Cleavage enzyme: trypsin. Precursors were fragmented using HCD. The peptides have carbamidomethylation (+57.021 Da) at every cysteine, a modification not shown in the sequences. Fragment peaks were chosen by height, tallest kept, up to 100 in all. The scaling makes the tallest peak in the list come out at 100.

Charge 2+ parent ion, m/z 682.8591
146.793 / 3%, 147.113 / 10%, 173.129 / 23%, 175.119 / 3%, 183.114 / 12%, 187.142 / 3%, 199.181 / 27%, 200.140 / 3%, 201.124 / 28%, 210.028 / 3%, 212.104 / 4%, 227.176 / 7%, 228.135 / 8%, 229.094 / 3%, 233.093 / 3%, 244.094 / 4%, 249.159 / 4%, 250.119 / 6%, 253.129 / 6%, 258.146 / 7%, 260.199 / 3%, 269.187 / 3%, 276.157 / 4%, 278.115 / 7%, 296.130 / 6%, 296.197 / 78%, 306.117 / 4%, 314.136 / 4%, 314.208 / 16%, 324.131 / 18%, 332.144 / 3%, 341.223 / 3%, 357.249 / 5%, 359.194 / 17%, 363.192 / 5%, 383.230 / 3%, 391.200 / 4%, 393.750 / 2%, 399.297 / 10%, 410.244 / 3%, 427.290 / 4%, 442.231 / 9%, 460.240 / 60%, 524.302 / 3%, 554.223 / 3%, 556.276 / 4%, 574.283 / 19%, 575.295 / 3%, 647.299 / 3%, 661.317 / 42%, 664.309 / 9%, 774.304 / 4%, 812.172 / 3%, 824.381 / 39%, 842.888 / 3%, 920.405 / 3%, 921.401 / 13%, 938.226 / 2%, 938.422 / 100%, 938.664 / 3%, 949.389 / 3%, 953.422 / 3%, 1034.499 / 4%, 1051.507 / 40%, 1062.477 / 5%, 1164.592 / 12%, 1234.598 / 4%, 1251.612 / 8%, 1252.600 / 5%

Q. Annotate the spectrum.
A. y1 +K = 147.11, y2 +E = 276.16, y3 +S = 363.19, y4 +P = 460.24, y5 +N = 574.28, y6 +S = 661.32, y7 +Y = 824.38, y8 +N = 938.42, y9 +I = 1051.51, y10 +L = 1164.59, y11 +S = 1251.61, b2 +LS = 201.12, b3 +L = 314.21, b4 +I = 427.29, y2-H2O = 258.15, y4-H2O = 442.23, y5-H2O = 556.28, y8-H2O = 920.41, y8-NH3 = 921.40, y11-NH3 = 1234.60, b2-H2O = 183.11, b3-H2O = 296.20, a2 = 173.13, a4 = 399.30, int. LI-CO = 199.18, int. IN-CO = 200.14, int. NP = 212.10, int. LI = 227.18, int. IN = 228.14, int. NY-CO = 250.12, int. NY = 278.12, int. PSE = 314.14, int. INY = 391.20

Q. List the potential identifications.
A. LSLINYSNPSEK
Confidence: 99%